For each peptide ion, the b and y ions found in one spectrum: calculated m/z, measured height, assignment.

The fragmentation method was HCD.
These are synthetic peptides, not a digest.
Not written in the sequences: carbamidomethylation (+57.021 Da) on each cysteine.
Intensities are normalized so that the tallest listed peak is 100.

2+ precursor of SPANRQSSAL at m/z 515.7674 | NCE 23
Masse 132.102, Int. 50 <y1>
Masse 203.139, Int. 39 <y2>
Masse 414.702, Int. 34 <b8++>
Masse 450.220, Int. 100 <b9++>
Masse 472.251, Int. 47 <y9++>
Masse 775.406, Int. 35 <y7>
Masse 846.443, Int. 41 <y8>
Masse 899.433, Int. 29 <b9>

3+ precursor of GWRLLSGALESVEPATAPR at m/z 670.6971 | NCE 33
Masse 175.119, Int. 3 <y1>
Masse 258.150, Int. 1 <y5++>
Masse 272.172, Int. 6 <y2>
Masse 306.677, Int. 15 <y6++>
Masse 343.209, Int. 6 <y3>
Masse 400.209, Int. 2 <b3>
Masse 421.238, Int. 6 <b8++>
Masse 444.257, Int. 8 <y4>
Masse 477.780, Int. 3 <b9++>
Masse 513.293, Int. 1 <b4>
Masse 515.294, Int. 9 <y5>
Masse 542.301, Int. 2 <b10++>
Masse 585.817, Int. 2 <b11++>
Masse 612.346, Int. 100 <y6>
Masse 626.377, Int. 5 <b5>
Masse 635.351, Int. 1 <b12++>
Masse 713.409, Int. 3 <b6>
Masse 741.389, Int. 37 <y7>
Masse 770.431, Int. 4 <b7>
Masse 840.457, Int. 11 <y8>
Masse 841.468, Int. 34 <b8>
Masse 927.489, Int. 16 <y9>
Masse 954.552, Int. 16 <b9>
Masse 1056.532, Int. 13 <y10>
Masse 1083.595, Int. 11 <b10>
Masse 1170.627, Int. 7 <b11>
Masse 1269.695, Int. 4 <b12>
Masse 1398.738, Int. 5 <b13>

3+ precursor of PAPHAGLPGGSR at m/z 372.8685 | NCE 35
Masse 169.097, Int. 9 <b2>
Masse 175.119, Int. 11 <y1>
Masse 202.108, Int. 24 <b4++>
Masse 237.127, Int. 56 <y5++>
Masse 237.627, Int. 33 <b5++>
Masse 262.151, Int. 1 <y2>
Masse 266.137, Int. 42 <b6++>
Masse 319.172, Int. 8 <y3>
Masse 322.679, Int. 2 <b7++>
Masse 376.194, Int. 79 <y4>
Masse 403.209, Int. 17 <b4>
Masse 426.228, Int. 8 <y9++>
Masse 473.247, Int. 100 <y5>
Masse 474.246, Int. 24 <b5>
Masse 474.754, Int. 2 <y10++>
Masse 531.267, Int. 20 <b6>
Masse 586.331, Int. 3 <y6>
Masse 643.352, Int. 12 <y7>
Masse 644.352, Int. 7 <b7>
Masse 714.389, Int. 12 <y8>
Masse 851.448, Int. 2 <y9>

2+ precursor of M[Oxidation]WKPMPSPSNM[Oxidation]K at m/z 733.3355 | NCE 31
Masse 147.113, Int. 12 <y1>
Masse 294.148, Int. 8 <y2>
Masse 334.122, Int. 52 <b2>
Masse 462.217, Int. 19 <b3>
Masse 559.270, Int. 3 <b4>
Masse 566.778, Int. 16 <y10++>
Masse 592.276, Int. 29 <y5>
Masse 659.818, Int. 3 <y11++>
Masse 679.308, Int. 5 <y6>
Masse 690.310, Int. 21 <b5>
Masse 776.361, Int. 43 <y7>
Masse 874.395, Int. 9 <b7>
Masse 907.401, Int. 4 <y8>
Masse 1004.454, Int. 100 <y9>
Masse 1058.480, Int. 3 <b9>
Masse 1132.549, Int. 10 <y10>
Masse 1172.523, Int. 4 <b10>

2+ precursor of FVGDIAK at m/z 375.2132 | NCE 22
Masse 147.113, Int. 4 <y1>
Masse 218.150, Int. 4 <y2>
Masse 247.144, Int. 19 <b2>
Masse 331.234, Int. 5 <y3>
Masse 503.282, Int. 100 <y5>
Masse 602.351, Int. 24 <y6>

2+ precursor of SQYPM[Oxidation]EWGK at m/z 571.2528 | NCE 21
Masse 147.113, Int. 1 <y1>
Masse 204.134, Int. 6 <y2>
Masse 216.098, Int. 100 <b2>
Masse 379.161, Int. 36 <b3>
Masse 382.176, Int. 3 <y6++>
Masse 390.214, Int. 3 <y3>
Masse 463.707, Int. 18 <y7++>
Masse 476.214, Int. 1 <b4>
Masse 519.256, Int. 2 <y4>
Masse 527.737, Int. 2 <y8++>
Masse 623.249, Int. 1 <b5>
Masse 666.292, Int. 2 <y5>
Masse 752.292, Int. 1 <b6>
Masse 763.344, Int. 86 <y6>
Masse 926.408, Int. 77 <y7>
Masse 938.371, Int. 3 <b7>
Masse 995.393, Int. 1 <b8>

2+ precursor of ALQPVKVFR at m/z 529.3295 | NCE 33
Masse 175.119, Int. 4 <y1>
Masse 185.128, Int. 15 <b2>
Masse 275.179, Int. 1 <y4++>
Masse 313.187, Int. 7 <b3>
Masse 322.187, Int. 4 <y2>
Masse 324.713, Int. 1 <y5++>
Masse 373.240, Int. 17 <y6++>
Masse 410.240, Int. 1 <b4>
Masse 421.256, Int. 6 <y3>
Masse 437.269, Int. 2 <y7++>
Masse 493.811, Int. 2 <y8++>
Masse 549.351, Int. 9 <y4>
Masse 648.419, Int. 6 <y5>
Masse 736.472, Int. 1 <b7>
Masse 745.472, Int. 100 <y6>
Masse 873.531, Int. 12 <y7>
Masse 883.540, Int. 1 <b8>

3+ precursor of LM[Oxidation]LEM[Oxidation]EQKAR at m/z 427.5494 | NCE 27
Masse 175.119, Int. 5 <y1>
Masse 187.629, Int. 1 <y3++>
Masse 246.156, Int. 8 <y2>
Masse 251.658, Int. 2 <y4++>
Masse 261.127, Int. 18 <b2>
Masse 316.180, Int. 1 <y5++>
Masse 374.211, Int. 1 <b3>
Masse 374.251, Int. 9 <y3>
Masse 389.697, Int. 14 <y6++>
Masse 454.219, Int. 20 <y7++>
Masse 502.310, Int. 7 <y4>
Masse 503.253, Int. 3 <b4>
Masse 510.761, Int. 100 <y8++>
Masse 584.278, Int. 45 <y9++>
Masse 631.352, Int. 8 <y5>
Masse 650.289, Int. 1 <b5>
Masse 778.388, Int. 8 <y6>
Masse 907.430, Int. 5 <y7>
Masse 1020.514, Int. 1 <y8>

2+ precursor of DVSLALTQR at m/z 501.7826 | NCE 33
Masse 175.119, Int. 46 <y1>
Masse 215.103, Int. 28 <b2>
Masse 302.135, Int. 16 <b3>
Masse 303.178, Int. 5 <y2>
Masse 404.225, Int. 23 <y3>
Masse 517.309, Int. 39 <y4>
Masse 588.346, Int. 99 <y5>
Masse 701.430, Int. 35 <y6>
Masse 788.462, Int. 100 <y7>

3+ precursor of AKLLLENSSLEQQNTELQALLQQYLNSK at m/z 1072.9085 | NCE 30
Masse 147.113, Int. 11 <y1>
Masse 200.139, Int. 16 <b2>
Masse 234.145, Int. 38 <y2>
Masse 313.223, Int. 8 <b3>
Masse 348.188, Int. 73 <y3>
Masse 461.272, Int. 51 <y4>
Masse 539.392, Int. 25 <b5>
Masse 589.332, Int. 3 <y10++>
Masse 624.335, Int. 62 <y5>
Masse 653.362, Int. 3 <y11++>
Masse 663.867, Int. 3 <b12++>
Masse 668.434, Int. 18 <b6>
Masse 727.896, Int. 7 <b13++>
Masse 752.394, Int. 57 <y6>
Masse 782.477, Int. 10 <b7>
Masse 784.918, Int. 9 <b14++>
Masse 835.441, Int. 16 <b15++>
Masse 869.509, Int. 13 <b8>
Masse 880.452, Int. 78 <y7>
Masse 881.970, Int. 3 <y15++>
Masse 899.963, Int. 16 <b16++>
Masse 956.505, Int. 21 <b17++>
Masse 993.536, Int. 100 <y8>
Masse 1020.534, Int. 11 <b18++>
Masse 1056.053, Int. 38 <b19++>
Masse 1069.625, Int. 21 <b10>
Masse 1106.620, Int. 74 <y9>
Masse 1112.595, Int. 8 <b20++>
Masse 1169.137, Int. 4 <b21++>
Masse 1177.658, Int. 80 <y10>
Masse 1198.668, Int. 31 <b11>
Masse 1297.195, Int. 4 <b23++>
Masse 1305.716, Int. 46 <y11>
Masse 1326.726, Int. 20 <b12>
Masse 1418.800, Int. 29 <y12>
Masse 1454.785, Int. 14 <b13>
Masse 1547.843, Int. 13 <y13>
Masse 1568.828, Int. 8 <b14>
Masse 1648.891, Int. 6 <y14>
Masse 1762.933, Int. 6 <y15>

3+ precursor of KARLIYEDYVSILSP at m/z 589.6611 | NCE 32
Masse 116.071, Int. 100 <y1>
Masse 203.103, Int. 49 <y2>
Masse 495.274, Int. 6 <b8++>
Masse 576.806, Int. 16 <b9++>
Masse 582.409, Int. 4 <b5>
Masse 626.340, Int. 15 <b10++>
Masse 669.856, Int. 27 <b11++>
Masse 726.398, Int. 10 <b12++>
Masse 782.940, Int. 5 <b13++>
Masse 826.456, Int. 3 <b14++>
Masse 874.515, Int. 5 <b7>
Masse 989.541, Int. 5 <b8>
Masse 1152.605, Int. 4 <b9>
Masse 1338.705, Int. 2 <b11>